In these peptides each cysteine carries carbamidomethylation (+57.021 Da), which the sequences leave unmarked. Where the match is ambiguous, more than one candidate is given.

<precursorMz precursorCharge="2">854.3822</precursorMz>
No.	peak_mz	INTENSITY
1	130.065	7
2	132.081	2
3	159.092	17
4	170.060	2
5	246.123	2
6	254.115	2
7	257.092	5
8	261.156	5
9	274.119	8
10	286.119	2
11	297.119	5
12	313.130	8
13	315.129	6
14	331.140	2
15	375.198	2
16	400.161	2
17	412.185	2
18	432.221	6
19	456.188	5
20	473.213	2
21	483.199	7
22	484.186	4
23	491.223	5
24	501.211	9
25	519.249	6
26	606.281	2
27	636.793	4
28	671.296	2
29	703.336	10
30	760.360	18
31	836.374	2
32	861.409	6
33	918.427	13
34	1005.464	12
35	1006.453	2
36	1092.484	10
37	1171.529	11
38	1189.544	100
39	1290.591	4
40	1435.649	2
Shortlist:
#1 WSGSTPSSGTGPSSGNGGK, probability 0.99
Precursor mass error: +0.1 ppm
Backbone bonds with an ion: 15 of 18
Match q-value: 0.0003
Protein's organism: Nematostella vectensis
Observed mass: 1706.750 Da
Residues the ladder does not order: W1-S2, G17-K19
Ions assigned: 261.16 (y(3)); 375.20 (y(4)); 432.22 (y(5)); 519.25 (y(6)); 606.28 (y(7)); 703.34 (y(8)); 760.36 (y(9)); 861.41 (y(10)); 918.43 (y(11)); 1005.46 (y(12)); 1092.48 (y(13)); 1189.54 (y(14)); 1290.59 (y(15)); 274.12 (b(2)); 331.14 (b(3)); 1171.53 (y(14)-H2O); 636.79 (y(15)-H2O++); 313.13 (b(3)-H2O); 400.16 (b(4)-H2O); 501.21 (b(5)-H2O); 246.12 (a(2)); 159.09 (immonium W)

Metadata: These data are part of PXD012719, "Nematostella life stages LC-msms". This one is from Nematostella vectensis. The sample was digested using trypsin. Spectra were acquired on Q Exactive. Note that fragments of known charge are reported as if singly charged.